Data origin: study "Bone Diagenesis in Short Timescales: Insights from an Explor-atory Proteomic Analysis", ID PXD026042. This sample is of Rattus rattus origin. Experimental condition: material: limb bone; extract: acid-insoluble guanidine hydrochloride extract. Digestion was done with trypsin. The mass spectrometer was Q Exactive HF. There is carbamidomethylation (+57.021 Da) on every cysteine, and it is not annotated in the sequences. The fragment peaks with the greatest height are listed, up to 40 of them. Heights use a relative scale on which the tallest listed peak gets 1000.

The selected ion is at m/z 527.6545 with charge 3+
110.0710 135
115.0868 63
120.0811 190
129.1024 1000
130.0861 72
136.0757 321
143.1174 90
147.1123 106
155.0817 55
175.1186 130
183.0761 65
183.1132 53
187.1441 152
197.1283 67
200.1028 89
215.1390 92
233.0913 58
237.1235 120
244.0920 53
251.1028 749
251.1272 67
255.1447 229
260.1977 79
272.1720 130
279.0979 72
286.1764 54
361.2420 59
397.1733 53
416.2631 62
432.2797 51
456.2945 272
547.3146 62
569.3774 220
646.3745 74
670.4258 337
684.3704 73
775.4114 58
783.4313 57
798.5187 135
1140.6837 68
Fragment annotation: 175.1186 y1 | 183.1132 b2-17 | 244.0920 internal-N(+0.98)GA | 255.1447 y2-17 | 272.1720 y2 | 286.1764 internal-TIA | 456.2945 y4 | 569.3774 y5 | 670.4258 y6 | 684.3704 b7 | 783.4313 b8 | 798.5187 y7 | 1140.6837 y11
Candidate: KAQLN(+0.98)GAVKTIALPR [0.90]
Modifications: deamidation on N5 | Molecular formula: C70H125N21O20 | Theoretical neutral mass: 1579.9410 Da | Mass error: +0.4 ppm | Intensity explained: 31% | Cleavages seen: 8 of 14 | Measured neutral mass: 1579.942 Da